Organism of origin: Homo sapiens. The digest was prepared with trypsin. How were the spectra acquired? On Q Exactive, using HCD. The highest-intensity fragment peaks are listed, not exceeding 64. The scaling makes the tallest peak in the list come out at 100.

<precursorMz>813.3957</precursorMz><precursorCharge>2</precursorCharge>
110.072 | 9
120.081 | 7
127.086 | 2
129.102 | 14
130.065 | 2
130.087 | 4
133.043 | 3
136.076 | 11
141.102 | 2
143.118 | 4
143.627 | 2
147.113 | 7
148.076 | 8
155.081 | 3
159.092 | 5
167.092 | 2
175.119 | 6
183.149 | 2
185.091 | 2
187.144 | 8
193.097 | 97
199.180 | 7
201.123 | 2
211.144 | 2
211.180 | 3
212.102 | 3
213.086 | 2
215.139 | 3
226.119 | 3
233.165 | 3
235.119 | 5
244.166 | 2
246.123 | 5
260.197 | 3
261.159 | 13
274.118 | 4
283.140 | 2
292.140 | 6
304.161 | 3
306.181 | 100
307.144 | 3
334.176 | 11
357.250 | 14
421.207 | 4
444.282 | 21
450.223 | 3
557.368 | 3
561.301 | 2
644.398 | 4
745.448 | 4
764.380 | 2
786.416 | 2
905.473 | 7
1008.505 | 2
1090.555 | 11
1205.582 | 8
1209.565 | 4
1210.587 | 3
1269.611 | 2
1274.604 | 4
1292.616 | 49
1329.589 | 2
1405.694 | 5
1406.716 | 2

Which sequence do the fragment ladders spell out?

Precursor m/z 813.3957 at 2+ works out to 1624.777 Da neutral mass.

y series, C-terminal residue first, counted from water plus a proton (19.018):
y1 147.113: +128.095 = K
y2 260.197: +113.084 = L/I
y3 357.250: +97.053 = P
y4 444.282: +87.032 = S
y5 557.368: +113.086 = L/I
y6 644.398: +87.030 = S
y7 745.448: +101.050 = T
y8 905.473: +160.025 = C(+57.02)
y10 1090.555: +185.082 = perhaps A + N, or G + Q (order unknown)
y11 1205.582: +115.027 = D
y12 1292.616: +87.034 = S
y13 1405.694: +113.078 = L/I
From the last y ion to the intact peptide (MH+): 220.09 = Y with the terminal +57.02

b series, N-terminal end first, starting from the mass of a proton (1.007):
b? 334.176: +333.169 = residues not identified by this step
b? 421.207: +87.031 = S

Together the steps give (cam)-YLSD{185.082}C(cam)TSLSPLK, with each open stretch written as its mass. L stands for leucine or isoleucine, which have the same mass.

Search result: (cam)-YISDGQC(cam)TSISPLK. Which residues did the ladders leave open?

185.082: GQ, 185.080 by calculation
Calculated mass 1624.777 Da; observed 1624.777 Da.

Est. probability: 85%
Annotated peaks:
129.102	y1-H2O
130.087	y1-NH3
133.043	immonium C(cam)
136.076	immonium Y
147.113	y1
183.149	int(PL-CO)
185.091	int(SP)
193.097	a1
201.123	int(IS)
211.144	int(PL)
260.197	y2
306.181	a2
334.176	b2
357.250	y3
421.207	b3
444.282	y4
557.368	y5
644.398	y6
745.448	y7
905.473	y8
1090.555	y10
1205.582	y11
1274.604	y12-H2O
1292.616	y12
1405.694	y13